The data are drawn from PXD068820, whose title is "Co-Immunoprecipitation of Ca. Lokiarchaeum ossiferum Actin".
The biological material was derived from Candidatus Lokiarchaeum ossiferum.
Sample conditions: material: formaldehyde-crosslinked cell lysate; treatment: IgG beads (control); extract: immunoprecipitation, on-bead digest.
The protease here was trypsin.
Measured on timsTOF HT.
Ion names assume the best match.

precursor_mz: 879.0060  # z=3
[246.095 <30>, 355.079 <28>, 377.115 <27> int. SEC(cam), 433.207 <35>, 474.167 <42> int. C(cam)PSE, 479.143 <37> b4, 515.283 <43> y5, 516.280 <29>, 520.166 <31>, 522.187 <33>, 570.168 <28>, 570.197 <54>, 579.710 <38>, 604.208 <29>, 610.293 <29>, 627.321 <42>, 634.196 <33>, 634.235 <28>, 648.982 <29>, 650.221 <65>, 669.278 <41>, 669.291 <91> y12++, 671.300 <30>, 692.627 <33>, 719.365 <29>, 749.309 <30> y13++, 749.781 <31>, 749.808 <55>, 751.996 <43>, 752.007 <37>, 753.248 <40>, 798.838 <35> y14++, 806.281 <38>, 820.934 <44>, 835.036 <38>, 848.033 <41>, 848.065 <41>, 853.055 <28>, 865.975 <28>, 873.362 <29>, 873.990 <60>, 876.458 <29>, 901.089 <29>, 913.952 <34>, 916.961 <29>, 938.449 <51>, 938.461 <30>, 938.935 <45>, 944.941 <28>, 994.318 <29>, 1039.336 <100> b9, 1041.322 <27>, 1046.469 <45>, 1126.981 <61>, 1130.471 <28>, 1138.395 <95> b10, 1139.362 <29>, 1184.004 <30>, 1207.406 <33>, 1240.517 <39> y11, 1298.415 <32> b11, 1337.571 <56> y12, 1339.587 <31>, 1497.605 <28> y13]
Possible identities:
  C(cam)TGC(cam)GEC(cam)VDVC(cam)PSEC(cam)YDAPVDGK (confidence 90%)
Formula: C103H159N29O42S5; Calculated mass: 2633.9801 Da; Mass error: +6.1 ppm; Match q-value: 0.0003; Species: Candidatus Lokiarchaeum; Precursor neutral mass: 2633.996 Da